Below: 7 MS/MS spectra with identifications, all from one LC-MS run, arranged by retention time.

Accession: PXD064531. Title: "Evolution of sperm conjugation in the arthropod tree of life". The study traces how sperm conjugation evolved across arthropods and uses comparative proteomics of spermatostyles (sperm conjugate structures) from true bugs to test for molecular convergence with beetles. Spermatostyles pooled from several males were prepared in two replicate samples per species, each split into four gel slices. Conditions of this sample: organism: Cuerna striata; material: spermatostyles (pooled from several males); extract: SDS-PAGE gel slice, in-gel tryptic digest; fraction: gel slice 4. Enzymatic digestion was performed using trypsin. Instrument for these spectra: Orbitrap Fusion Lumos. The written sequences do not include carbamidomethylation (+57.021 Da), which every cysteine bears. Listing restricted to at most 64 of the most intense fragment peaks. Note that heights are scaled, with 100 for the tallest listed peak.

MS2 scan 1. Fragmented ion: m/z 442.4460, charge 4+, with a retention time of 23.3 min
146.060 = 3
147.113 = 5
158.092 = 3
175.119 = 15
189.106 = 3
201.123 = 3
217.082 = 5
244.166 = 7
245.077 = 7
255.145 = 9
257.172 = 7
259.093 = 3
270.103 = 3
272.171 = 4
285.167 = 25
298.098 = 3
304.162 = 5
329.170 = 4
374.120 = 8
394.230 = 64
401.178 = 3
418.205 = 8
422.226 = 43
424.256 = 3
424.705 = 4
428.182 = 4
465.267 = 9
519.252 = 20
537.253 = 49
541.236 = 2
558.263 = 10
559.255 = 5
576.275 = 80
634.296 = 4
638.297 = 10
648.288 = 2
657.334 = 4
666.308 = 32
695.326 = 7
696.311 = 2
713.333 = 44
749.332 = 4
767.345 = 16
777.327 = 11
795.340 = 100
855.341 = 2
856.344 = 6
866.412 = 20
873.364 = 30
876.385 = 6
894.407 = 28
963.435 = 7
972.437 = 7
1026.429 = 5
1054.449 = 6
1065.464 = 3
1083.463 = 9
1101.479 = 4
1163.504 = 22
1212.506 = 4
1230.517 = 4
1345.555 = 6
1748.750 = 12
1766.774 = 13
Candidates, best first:
#1 RAGHDEEVCHGTNER (0.99)
Formula: C68H107N27O27S
Error: -0.1 ppm
Bonds covered: 12 of 14
Observed mass: 1765.755 Da
Order not fixed by the main ion series: R1-G3
Peaks accounted for:
146.060 = 3 = none
147.113 = 5 = none
158.092 = 3 = y1-NH3
175.119 = 15 = y1
189.106 = 3 = none
201.123 = 3 = none
217.082 = 5 = internal-DE-CO
244.166 = 7 = none
245.077 = 7 = internal-DE
255.145 = 9 = none
257.172 = 7 = a3
259.093 = 3 = internal-EE
270.103 = 3 = internal-CH-CO
272.171 = 4 = none
285.167 = 25 = b3
298.098 = 3 = internal-CH
304.162 = 5 = y2
329.170 = 4 = none
374.120 = 8 = internal-DEE
394.230 = 64 = a4
401.178 = 3 = y3-NH3
418.205 = 8 = y3
422.226 = 43 = b4
424.256 = 3 = none
424.705 = 4 = none
428.182 = 4 = y7-H2O(2+)
465.267 = 9 = none
519.252 = 20 = y4
537.253 = 49 = b5
541.236 = 2 = none
558.263 = 10 = y5-H2O
559.255 = 5 = none
576.275 = 80 = y5
634.296 = 4 = none
638.297 = 10 = none
648.288 = 2 = b6-H2O
657.334 = 4 = none
666.308 = 32 = none
695.326 = 7 = y6-H2O
696.311 = 2 = y6-NH3
713.333 = 44 = y6
749.332 = 4 = none
767.345 = 16 = a7
777.327 = 11 = b7-H2O
795.340 = 100 = b7
855.341 = 2 = none
856.344 = 6 = y7-NH3
866.412 = 20 = a8
873.364 = 30 = y7
876.385 = 6 = none
894.407 = 28 = b8
963.435 = 7 = none
972.437 = 7 = y8
1026.429 = 5 = none
1054.449 = 6 = none
1065.464 = 3 = none
1083.463 = 9 = y9-H2O
1101.479 = 4 = y9
1163.504 = 22 = none
1212.506 = 4 = y10-H2O
1230.517 = 4 = y10
1345.555 = 6 = y11
1748.750 = 12 = none
1766.774 = 13 = precursor

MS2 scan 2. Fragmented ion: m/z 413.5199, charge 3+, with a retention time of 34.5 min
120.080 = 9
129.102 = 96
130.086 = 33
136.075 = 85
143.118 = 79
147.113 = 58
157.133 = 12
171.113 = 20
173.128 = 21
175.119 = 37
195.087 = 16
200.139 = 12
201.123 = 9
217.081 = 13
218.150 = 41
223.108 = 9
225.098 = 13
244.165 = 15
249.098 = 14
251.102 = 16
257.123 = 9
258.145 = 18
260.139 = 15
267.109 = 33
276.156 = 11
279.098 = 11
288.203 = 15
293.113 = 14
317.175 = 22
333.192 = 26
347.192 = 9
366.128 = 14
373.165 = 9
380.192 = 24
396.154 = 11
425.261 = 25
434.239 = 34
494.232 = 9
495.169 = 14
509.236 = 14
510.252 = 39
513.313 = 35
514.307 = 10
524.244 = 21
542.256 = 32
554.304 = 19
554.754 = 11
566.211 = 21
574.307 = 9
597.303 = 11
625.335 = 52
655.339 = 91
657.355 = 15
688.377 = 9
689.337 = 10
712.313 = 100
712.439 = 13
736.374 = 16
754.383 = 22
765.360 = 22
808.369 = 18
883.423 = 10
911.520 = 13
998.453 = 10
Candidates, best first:
#1 NSHSESYTWK (0.90)
Formula: C54H75N15O19
Error: +1.2 ppm
Bonds covered: 4 of 9
Observed mass: 1237.538 Da
Order not fixed by the main ion series: N1-S6
Peaks accounted for:
120.080 = 9 = none
129.102 = 96 = y1-H2O
130.086 = 33 = y1-NH3
136.075 = 85 = Imm-Y
143.118 = 79 = none
147.113 = 58 = y1
157.133 = 12 = none
171.113 = 20 = none
173.128 = 21 = none
175.119 = 37 = none
195.087 = 16 = none
200.139 = 12 = none
201.123 = 9 = none
217.081 = 13 = none
218.150 = 41 = none
223.108 = 9 = none
225.098 = 13 = none
244.165 = 15 = none
249.098 = 14 = none
251.102 = 16 = none
257.123 = 9 = none
258.145 = 18 = none
260.139 = 15 = none
267.109 = 33 = none
276.156 = 11 = none
279.098 = 11 = none
288.203 = 15 = none
293.113 = 14 = none
317.175 = 22 = none
333.192 = 26 = y2
347.192 = 9 = none
366.128 = 14 = none
373.165 = 9 = none
380.192 = 24 = none
396.154 = 11 = none
425.261 = 25 = none
434.239 = 34 = y3
494.232 = 9 = none
495.169 = 14 = none
509.236 = 14 = none
510.252 = 39 = none
513.313 = 35 = none
514.307 = 10 = none
524.244 = 21 = none
542.256 = 32 = none
554.304 = 19 = none
554.754 = 11 = none
566.211 = 21 = none
574.307 = 9 = none
597.303 = 11 = y4
625.335 = 52 = none
655.339 = 91 = none
657.355 = 15 = none
688.377 = 9 = none
689.337 = 10 = none
712.313 = 100 = none
712.439 = 13 = none
736.374 = 16 = none
754.383 = 22 = none
765.360 = 22 = none
808.369 = 18 = none
883.423 = 10 = none
911.520 = 13 = none
998.453 = 10 = none

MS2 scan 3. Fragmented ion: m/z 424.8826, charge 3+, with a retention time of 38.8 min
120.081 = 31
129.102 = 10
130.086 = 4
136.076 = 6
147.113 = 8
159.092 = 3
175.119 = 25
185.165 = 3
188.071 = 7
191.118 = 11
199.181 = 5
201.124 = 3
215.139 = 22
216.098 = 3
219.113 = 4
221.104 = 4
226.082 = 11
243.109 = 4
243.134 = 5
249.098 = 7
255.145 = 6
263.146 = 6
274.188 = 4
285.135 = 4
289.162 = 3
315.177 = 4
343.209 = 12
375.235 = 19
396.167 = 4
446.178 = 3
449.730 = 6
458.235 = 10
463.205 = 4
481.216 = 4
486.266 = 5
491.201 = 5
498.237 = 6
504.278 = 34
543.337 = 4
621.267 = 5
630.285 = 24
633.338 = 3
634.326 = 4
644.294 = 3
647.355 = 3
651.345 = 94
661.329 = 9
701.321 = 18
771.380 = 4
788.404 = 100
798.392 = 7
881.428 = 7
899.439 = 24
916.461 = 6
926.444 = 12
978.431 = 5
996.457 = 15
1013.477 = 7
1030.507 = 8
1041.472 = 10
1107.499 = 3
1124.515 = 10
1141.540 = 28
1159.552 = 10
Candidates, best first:
#1 LENQHFETVR (0.99)
Formula: C55H85N17O18
Error: +0.1 ppm
Bonds covered: 9 of 9
Observed mass: 1271.626 Da
Order not fixed by the main ion series: none
Peaks accounted for:
120.081 = 31 = Imm-F
129.102 = 10 = none
130.086 = 4 = none
136.076 = 6 = none
147.113 = 8 = none
159.092 = 3 = none
175.119 = 25 = y1
185.165 = 3 = none
188.071 = 7 = none
191.118 = 11 = none
199.181 = 5 = none
201.124 = 3 = internal-TV
215.139 = 22 = a2
216.098 = 3 = none
219.113 = 4 = none
221.104 = 4 = none
226.082 = 11 = none
243.109 = 4 = internal-NQ
243.134 = 5 = b2
249.098 = 7 = none
255.145 = 6 = none
263.146 = 6 = none
274.188 = 4 = y2
285.135 = 4 = internal-HF
289.162 = 3 = none
315.177 = 4 = none
343.209 = 12 = none
375.235 = 19 = y3
396.167 = 4 = none
446.178 = 3 = none
449.730 = 6 = y7-H2O(2+)
458.235 = 10 = none
463.205 = 4 = none
481.216 = 4 = none
486.266 = 5 = y4-H2O
491.201 = 5 = none
498.237 = 6 = none
504.278 = 34 = y4
543.337 = 4 = none
621.267 = 5 = none
630.285 = 24 = none
633.338 = 3 = y5-H2O
634.326 = 4 = y5-NH3
644.294 = 3 = none
647.355 = 3 = none
651.345 = 94 = y5
661.329 = 9 = none
701.321 = 18 = none
771.380 = 4 = y6-NH3
788.404 = 100 = y6
798.392 = 7 = none
881.428 = 7 = none
899.439 = 24 = y7-NH3
916.461 = 6 = y7
926.444 = 12 = none
978.431 = 5 = none
996.457 = 15 = none
1013.477 = 7 = y8-NH3
1030.507 = 8 = y8
1041.472 = 10 = none
1107.499 = 3 = none
1124.515 = 10 = none
1141.540 = 28 = y9-H2O
1159.552 = 10 = y9

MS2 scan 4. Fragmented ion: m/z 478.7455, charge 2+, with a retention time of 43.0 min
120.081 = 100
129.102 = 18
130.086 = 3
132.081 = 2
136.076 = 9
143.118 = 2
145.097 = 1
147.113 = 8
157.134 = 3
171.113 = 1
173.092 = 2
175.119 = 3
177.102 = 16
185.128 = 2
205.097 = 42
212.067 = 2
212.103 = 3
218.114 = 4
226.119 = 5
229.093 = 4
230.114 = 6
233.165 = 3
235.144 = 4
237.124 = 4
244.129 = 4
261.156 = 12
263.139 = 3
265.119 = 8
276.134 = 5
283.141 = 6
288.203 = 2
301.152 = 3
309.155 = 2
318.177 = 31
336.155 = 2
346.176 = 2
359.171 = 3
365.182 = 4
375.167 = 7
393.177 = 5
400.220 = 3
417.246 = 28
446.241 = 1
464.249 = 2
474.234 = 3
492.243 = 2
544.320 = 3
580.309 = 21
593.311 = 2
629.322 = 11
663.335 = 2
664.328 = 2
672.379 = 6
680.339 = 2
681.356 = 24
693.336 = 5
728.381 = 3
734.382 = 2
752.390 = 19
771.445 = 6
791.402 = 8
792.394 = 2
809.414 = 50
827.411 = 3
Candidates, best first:
#1 FGATYVGNK (0.99)
Formula: C44H65N11O13
Error: +0.1 ppm
Bonds covered: 8 of 8
Observed mass: 955.476 Da
Order not fixed by the main ion series: none
Peaks accounted for:
120.081 = 100 = Imm-F
129.102 = 18 = y1-H2O
130.086 = 3 = y1-NH3
132.081 = 2 = none
136.076 = 9 = Imm-Y
143.118 = 2 = none
145.097 = 1 = internal-AT-CO
147.113 = 8 = y1
157.134 = 3 = none
171.113 = 1 = none
173.092 = 2 = internal-AT
175.119 = 3 = none
177.102 = 16 = a2
185.128 = 2 = none
205.097 = 42 = b2
212.067 = 2 = none
212.103 = 3 = internal-GAT-H2O
218.114 = 4 = none
226.119 = 5 = none
229.093 = 4 = none
230.114 = 6 = internal-GAT
233.165 = 3 = none
235.144 = 4 = internal-YV-CO
237.124 = 4 = internal-TY-CO
244.129 = 4 = y2-NH3
261.156 = 12 = y2
263.139 = 3 = internal-YV
265.119 = 8 = internal-TY
276.134 = 5 = b3
283.141 = 6 = none
288.203 = 2 = none
301.152 = 3 = y3-NH3
309.155 = 2 = none
318.177 = 31 = y3
336.155 = 2 = internal-ATY
346.176 = 2 = none
359.171 = 3 = b4-H2O
365.182 = 4 = none
375.167 = 7 = none
393.177 = 5 = internal-GATY
400.220 = 3 = y4-NH3
417.246 = 28 = y4
446.241 = 1 = none
464.249 = 2 = none
474.234 = 3 = none
492.243 = 2 = none
544.320 = 3 = none
580.309 = 21 = y5
593.311 = 2 = none
629.322 = 11 = none
663.335 = 2 = none
664.328 = 2 = y6-NH3
672.379 = 6 = none
680.339 = 2 = none
681.356 = 24 = y6
693.336 = 5 = none
728.381 = 3 = none
734.382 = 2 = y7-H2O
752.390 = 19 = y7
771.445 = 6 = none
791.402 = 8 = y8-H2O
792.394 = 2 = y8-NH3
809.414 = 50 = y8
827.411 = 3 = none

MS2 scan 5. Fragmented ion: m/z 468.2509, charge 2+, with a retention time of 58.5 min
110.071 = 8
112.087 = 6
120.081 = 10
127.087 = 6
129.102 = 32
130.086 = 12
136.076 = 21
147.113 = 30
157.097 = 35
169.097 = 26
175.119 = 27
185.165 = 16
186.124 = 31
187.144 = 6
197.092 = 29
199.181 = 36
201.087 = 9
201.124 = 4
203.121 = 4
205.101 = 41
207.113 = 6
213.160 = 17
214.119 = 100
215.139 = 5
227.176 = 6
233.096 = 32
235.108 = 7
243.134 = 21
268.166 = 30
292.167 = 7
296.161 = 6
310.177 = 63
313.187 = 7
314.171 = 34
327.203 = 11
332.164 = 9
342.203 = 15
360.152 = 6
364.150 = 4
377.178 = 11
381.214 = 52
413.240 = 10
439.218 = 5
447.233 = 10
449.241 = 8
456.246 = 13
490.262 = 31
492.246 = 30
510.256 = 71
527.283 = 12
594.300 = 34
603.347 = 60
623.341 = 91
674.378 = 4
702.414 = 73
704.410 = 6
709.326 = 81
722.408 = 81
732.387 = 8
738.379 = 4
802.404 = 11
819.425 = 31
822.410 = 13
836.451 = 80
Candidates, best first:
#1 LIDFSNAR (0.90)
Formula: C41H66N12O13
Error: +0.0 ppm
Bonds covered: 5 of 7
Observed mass: 934.487 Da
Order not fixed by the main ion series: S5-A7
Peaks accounted for:
110.071 = 8 = none
112.087 = 6 = Imm-R-NH3
120.081 = 10 = Imm-F
127.087 = 6 = none
129.102 = 32 = none
130.086 = 12 = none
136.076 = 21 = none
147.113 = 30 = none
157.097 = 35 = none
169.097 = 26 = none
175.119 = 27 = y1
185.165 = 16 = none
186.124 = 31 = none
187.144 = 6 = none
197.092 = 29 = none
199.181 = 36 = a2
201.087 = 9 = none
201.124 = 4 = none
203.121 = 4 = none
205.101 = 41 = none
207.113 = 6 = none
213.160 = 17 = none
214.119 = 100 = none
215.139 = 5 = none
227.176 = 6 = b2
233.096 = 32 = none
235.108 = 7 = none
243.134 = 21 = none
268.166 = 30 = none
292.167 = 7 = none
296.161 = 6 = none
310.177 = 63 = none
313.187 = 7 = none
314.171 = 34 = none
327.203 = 11 = none
332.164 = 9 = none
342.203 = 15 = b3
360.152 = 6 = none
364.150 = 4 = none
377.178 = 11 = none
381.214 = 52 = none
413.240 = 10 = none
439.218 = 5 = none
447.233 = 10 = y4
449.241 = 8 = none
456.246 = 13 = none
490.262 = 31 = none
492.246 = 30 = none
510.256 = 71 = none
527.283 = 12 = none
594.300 = 34 = y5
603.347 = 60 = none
623.341 = 91 = none
674.378 = 4 = none
702.414 = 73 = none
704.410 = 6 = none
709.326 = 81 = y6
722.408 = 81 = none
732.387 = 8 = none
738.379 = 4 = none
802.404 = 11 = none
819.425 = 31 = none
822.410 = 13 = y7
836.451 = 80 = none
Probable co-eluting peptide: VNVLEAYK, charge 2, m/z 468.26; its peaks: y1 147.113, b2 214.119, y2 310.177, b3 313.187, y3 381.214, y4 510.256, y5 623.341, y6 722.408, y7 836.451

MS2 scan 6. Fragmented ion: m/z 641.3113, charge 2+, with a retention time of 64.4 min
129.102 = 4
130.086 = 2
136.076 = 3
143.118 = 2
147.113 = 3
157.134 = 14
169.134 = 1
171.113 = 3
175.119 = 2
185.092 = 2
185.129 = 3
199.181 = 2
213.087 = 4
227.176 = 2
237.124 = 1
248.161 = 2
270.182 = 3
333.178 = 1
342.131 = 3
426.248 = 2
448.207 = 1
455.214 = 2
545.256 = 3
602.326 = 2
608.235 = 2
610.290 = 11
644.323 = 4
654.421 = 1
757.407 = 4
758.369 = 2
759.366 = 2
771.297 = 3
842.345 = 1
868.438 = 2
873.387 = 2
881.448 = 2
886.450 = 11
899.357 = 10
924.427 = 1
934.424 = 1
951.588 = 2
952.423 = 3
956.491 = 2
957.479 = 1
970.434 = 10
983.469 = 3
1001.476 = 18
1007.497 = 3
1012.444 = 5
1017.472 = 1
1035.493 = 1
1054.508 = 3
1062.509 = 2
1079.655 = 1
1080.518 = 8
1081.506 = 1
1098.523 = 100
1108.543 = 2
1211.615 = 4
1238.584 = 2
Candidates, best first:
#1 GLVLGAYCDGEK (0.90)
Formula: C55H88N14O19S
Error: +0.7 ppm
Bonds covered: 8 of 11
Observed mass: 1280.608 Da
Order not fixed by the main ion series: G1-L2, G5-A6, G10-E11
Peaks accounted for:
129.102 = 4 = y1-H2O
130.086 = 2 = y1-NH3
136.076 = 3 = Imm-Y
143.118 = 2 = a2
147.113 = 3 = y1
157.134 = 14 = none
169.134 = 1 = none
171.113 = 3 = b2
175.119 = 2 = none
185.092 = 2 = none
185.129 = 3 = none
199.181 = 2 = none
213.087 = 4 = none
227.176 = 2 = none
237.124 = 1 = none
248.161 = 2 = none
270.182 = 3 = b3
333.178 = 1 = y3
342.131 = 3 = none
426.248 = 2 = none
448.207 = 1 = y4
455.214 = 2 = none
545.256 = 3 = none
602.326 = 2 = none
608.235 = 2 = y5
610.290 = 11 = none
644.323 = 4 = none
654.421 = 1 = none
757.407 = 4 = none
758.369 = 2 = none
759.366 = 2 = none
771.297 = 3 = y6
842.345 = 1 = none
868.438 = 2 = none
873.387 = 2 = none
881.448 = 2 = none
886.450 = 11 = none
899.357 = 10 = y8
924.427 = 1 = none
934.424 = 1 = none
951.588 = 2 = none
952.423 = 3 = none
956.491 = 2 = none
957.479 = 1 = none
970.434 = 10 = none
983.469 = 3 = none
1001.476 = 18 = none
1007.497 = 3 = none
1012.444 = 5 = y9
1017.472 = 1 = none
1035.493 = 1 = none
1054.508 = 3 = none
1062.509 = 2 = none
1079.655 = 1 = none
1080.518 = 8 = none
1081.506 = 1 = none
1098.523 = 100 = none
1108.543 = 2 = none
1211.615 = 4 = none
1238.584 = 2 = none

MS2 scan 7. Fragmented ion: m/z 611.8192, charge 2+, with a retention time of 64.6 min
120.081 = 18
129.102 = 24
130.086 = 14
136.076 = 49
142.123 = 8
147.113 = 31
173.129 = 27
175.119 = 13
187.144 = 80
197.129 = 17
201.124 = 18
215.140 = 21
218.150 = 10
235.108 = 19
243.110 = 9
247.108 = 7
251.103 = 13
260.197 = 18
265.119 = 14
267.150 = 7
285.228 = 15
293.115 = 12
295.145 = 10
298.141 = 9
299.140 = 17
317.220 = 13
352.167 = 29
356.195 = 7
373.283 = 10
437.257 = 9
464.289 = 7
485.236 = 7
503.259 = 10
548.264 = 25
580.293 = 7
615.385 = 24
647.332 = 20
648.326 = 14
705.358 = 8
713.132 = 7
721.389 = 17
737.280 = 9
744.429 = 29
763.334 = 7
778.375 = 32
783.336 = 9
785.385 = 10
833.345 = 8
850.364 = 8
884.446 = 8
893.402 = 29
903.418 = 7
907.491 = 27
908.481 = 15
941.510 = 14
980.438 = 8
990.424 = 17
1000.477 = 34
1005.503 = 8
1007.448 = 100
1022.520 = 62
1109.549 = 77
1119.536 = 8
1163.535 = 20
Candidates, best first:
#1 LSDYENQLLK (0.99)
Formula: C54H87N13O19
Error: -0.2 ppm
Bonds covered: 8 of 9
Observed mass: 1221.624 Da
Order not fixed by the main ion series: N6-Q7
Peaks accounted for:
120.081 = 18 = none
129.102 = 24 = y1-H2O
130.086 = 14 = y1-NH3
136.076 = 49 = Imm-Y
142.123 = 8 = none
147.113 = 31 = y1
173.129 = 27 = a2
175.119 = 13 = none
187.144 = 80 = none
197.129 = 17 = none
201.124 = 18 = b2
215.140 = 21 = none
218.150 = 10 = none
235.108 = 19 = none
243.110 = 9 = none
247.108 = 7 = none
251.103 = 13 = none
260.197 = 18 = y2
265.119 = 14 = none
267.150 = 7 = none
285.228 = 15 = none
293.115 = 12 = none
295.145 = 10 = none
298.141 = 9 = b3-H2O
299.140 = 17 = none
317.220 = 13 = none
352.167 = 29 = none
356.195 = 7 = internal-NQL
373.283 = 10 = y3
437.257 = 9 = none
464.289 = 7 = none
485.236 = 7 = internal-ENQL
503.259 = 10 = none
548.264 = 25 = none
580.293 = 7 = none
615.385 = 24 = y5
647.332 = 20 = none
648.326 = 14 = none
705.358 = 8 = none
713.132 = 7 = none
721.389 = 17 = none
737.280 = 9 = none
744.429 = 29 = y6
763.334 = 7 = none
778.375 = 32 = none
783.336 = 9 = none
785.385 = 10 = none
833.345 = 8 = none
850.364 = 8 = b7
884.446 = 8 = none
893.402 = 29 = none
903.418 = 7 = none
907.491 = 27 = y7
908.481 = 15 = none
941.510 = 14 = none
980.438 = 8 = none
990.424 = 17 = none
1000.477 = 34 = none
1005.503 = 8 = y8-NH3
1007.448 = 100 = none
1022.520 = 62 = y8
1109.549 = 77 = y9
1119.536 = 8 = none
1163.535 = 20 = none
Probable co-eluting peptide: TLNDMVNQMR, charge 2, m/z 611.29; its peaks: y1 175.119, b2 215.140, y4 548.264, y5 647.332, y6 778.375, y7 893.402, y8 1007.448